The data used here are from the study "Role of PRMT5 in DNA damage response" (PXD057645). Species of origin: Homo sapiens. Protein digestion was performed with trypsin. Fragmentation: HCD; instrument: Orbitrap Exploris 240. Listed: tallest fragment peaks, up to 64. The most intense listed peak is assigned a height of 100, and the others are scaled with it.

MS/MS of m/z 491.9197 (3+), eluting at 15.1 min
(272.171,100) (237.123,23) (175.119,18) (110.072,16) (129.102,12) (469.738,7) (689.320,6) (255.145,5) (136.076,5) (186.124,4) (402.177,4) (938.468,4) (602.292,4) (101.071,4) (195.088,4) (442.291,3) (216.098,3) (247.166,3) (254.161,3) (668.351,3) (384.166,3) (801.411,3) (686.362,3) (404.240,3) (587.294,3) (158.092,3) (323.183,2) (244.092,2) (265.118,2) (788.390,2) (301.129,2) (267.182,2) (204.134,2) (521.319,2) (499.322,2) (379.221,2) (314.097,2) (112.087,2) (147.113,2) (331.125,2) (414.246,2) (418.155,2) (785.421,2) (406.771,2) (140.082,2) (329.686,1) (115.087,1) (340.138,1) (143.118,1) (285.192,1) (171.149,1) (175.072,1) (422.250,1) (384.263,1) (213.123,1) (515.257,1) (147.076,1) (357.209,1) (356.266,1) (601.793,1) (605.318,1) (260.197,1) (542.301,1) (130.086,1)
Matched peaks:
ion	m/z
y1	175.12
y2	272.17
y4	515.26
y5	602.29
y6	689.32
y7	788.39
y11^2+	605.32
b2	265.12
b3	402.18
b5	587.29
b6	686.36
b11^2+	601.79
y1-17	158.09
y2-18	254.16
y2-17	255.15
b3-18	384.17
b6-18	668.35
a2	237.12
internal-SS-28	147.08
internal-SS	175.07
internal-GK	186.12
internal-HG	195.09
internal-SQ	216.10
internal-QD	244.09
internal-GKV	285.19
internal-YH	301.13
internal-HGK	323.18
internal-SQD	331.13
internal-GKVV	384.26
internal-SSQD	418.16
internal-HGKV	422.25
imm Q	101.07
imm H	110.07
imm R-17	112.09
imm Y	136.08
Top hit: TYHGKVVSSQDPR
Estimated probability: 99%
Next best: nothing close
Mods: none
Monoisotopic mass: 1472.7372 Da
Mass error: +0.1 ppm
Bond coverage: 9 of 12
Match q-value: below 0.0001
Protein: 28S rRNA (uridine-N(3))-methyltransferase (SPOUT1, Q5T280)
Location: 241-253
Taxon: Homo sapiens
Residues whose order the peaks leave open: T1-Y2, G4-K5, Q10-D11